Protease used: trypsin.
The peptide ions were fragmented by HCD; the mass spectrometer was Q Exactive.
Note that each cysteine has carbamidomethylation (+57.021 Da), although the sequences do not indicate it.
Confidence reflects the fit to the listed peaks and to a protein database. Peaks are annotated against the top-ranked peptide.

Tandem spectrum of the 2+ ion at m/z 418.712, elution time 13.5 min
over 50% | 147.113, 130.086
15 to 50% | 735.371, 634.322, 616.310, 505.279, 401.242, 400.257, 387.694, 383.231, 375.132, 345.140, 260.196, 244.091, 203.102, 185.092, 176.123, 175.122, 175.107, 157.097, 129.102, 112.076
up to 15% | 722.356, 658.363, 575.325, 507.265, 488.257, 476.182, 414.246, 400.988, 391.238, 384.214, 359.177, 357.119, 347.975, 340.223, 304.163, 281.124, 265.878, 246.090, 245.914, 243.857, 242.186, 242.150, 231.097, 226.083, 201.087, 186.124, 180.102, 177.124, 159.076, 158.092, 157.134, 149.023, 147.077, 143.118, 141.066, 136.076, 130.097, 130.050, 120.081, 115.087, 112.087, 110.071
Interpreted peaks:
147.113 y1
260.196 y2
391.238 y3
505.279 y4
634.322 y5
735.371 y6
203.102 b2
129.102 y1-18
130.086 y1-17
242.186 y2-18
488.257 y4-17
616.310 y5-18
185.092 b2-18
175.107 a2
345.140 internal TEN
357.119 internal ENM-18
359.177 internal NML
375.132 internal ENM
476.182 internal TENM
Candidate: TTENMLK (0.99)
Molecular formula: C34H61N9O13S | Monoisotopic mass: 835.4110 Da | Bonds covered: 6 of 6 | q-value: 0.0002 | Residues whose order the peaks leave open: none